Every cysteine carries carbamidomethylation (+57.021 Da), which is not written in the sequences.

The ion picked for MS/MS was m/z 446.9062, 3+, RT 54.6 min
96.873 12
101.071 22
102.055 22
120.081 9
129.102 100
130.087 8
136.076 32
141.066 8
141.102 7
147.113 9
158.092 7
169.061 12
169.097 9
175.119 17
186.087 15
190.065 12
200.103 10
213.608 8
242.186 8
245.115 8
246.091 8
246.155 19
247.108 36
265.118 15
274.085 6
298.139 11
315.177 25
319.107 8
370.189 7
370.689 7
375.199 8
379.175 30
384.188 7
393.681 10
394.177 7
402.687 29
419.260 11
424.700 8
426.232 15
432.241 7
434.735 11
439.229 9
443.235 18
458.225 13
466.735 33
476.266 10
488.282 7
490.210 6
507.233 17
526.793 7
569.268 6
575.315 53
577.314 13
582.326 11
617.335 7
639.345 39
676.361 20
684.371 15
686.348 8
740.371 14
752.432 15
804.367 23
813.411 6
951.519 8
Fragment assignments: imm Q (101.071); y1-H2O+ (129.102); y1-NH3+ (130.087); imm Y (136.076); y1+ (147.113); a2+ (158.092); b2-NH3+ (169.061); b2+ (186.087); y4+ (419.260); y8-NH3++ (432.241); y9++ (476.266); y10++ (526.793); b6-H2O+ (569.268); y11++ (577.314); y5+ (582.326); y6+ (639.345); y7+ (752.432); y9+ (951.519)
Candidate sequences:
1) ANTTAQIGYGSKK (confidence 0.99)
Modifications: none
Molecular formula: C57H95N17O20
Theoretical neutral mass: 1337.6939 Da
Error: +2.1 ppm
Matched intensity: 34%
Cleavages seen: 8 of 12
Precursor neutral mass: 1337.697 Da

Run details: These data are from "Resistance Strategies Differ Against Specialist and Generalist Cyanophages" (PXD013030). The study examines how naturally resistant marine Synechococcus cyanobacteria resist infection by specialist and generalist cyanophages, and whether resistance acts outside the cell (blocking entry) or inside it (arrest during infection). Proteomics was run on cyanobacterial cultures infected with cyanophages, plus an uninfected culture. The sample: organism: Synechococcus; treatment: cyanophage infection. Protease: trypsin. Instrument: Q Exactive, HCD.